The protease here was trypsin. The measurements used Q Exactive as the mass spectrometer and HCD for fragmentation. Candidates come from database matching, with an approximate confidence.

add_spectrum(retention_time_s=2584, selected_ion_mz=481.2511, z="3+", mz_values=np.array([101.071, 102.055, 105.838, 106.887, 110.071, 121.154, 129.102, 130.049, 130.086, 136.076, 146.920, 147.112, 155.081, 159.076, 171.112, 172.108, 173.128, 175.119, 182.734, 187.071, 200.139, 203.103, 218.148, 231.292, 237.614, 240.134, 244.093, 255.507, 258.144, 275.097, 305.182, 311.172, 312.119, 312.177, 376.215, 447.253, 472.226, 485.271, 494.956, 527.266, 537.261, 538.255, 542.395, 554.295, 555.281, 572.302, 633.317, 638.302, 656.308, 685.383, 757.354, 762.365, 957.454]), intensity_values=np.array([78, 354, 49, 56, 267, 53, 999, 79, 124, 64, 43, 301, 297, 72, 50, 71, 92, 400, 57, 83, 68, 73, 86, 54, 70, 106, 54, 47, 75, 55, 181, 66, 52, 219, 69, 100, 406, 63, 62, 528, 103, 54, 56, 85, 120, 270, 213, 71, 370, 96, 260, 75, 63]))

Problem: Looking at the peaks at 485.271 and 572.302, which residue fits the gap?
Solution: Difference 87.031, in line with serine (S) (residue mass 87.032).

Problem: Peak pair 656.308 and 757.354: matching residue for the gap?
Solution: Here the gap is 101.046, a match for threonine (T) with its residue mass of 101.048.

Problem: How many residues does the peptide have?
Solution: The peptide is 12 residues long.

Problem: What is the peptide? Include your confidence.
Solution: KENISITESQHR
ID confidence: secure

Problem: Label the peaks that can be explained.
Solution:
y(1)	175.119
y(2)	312.177
y(4)	527.266
y(5)	656.308
y(6)	757.354
b(2)	258.144
b(4)	485.271
b(5)	572.302
b(6)	685.383
y(5)-H2O	638.302
b(2)-H2O	240.134
b(5)-H2O	554.295
b(5)-NH3	555.281
imm Q	101.071
imm E	102.055
imm H	110.071

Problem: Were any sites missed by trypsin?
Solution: The chain stayed uncut after K1, which makes 1.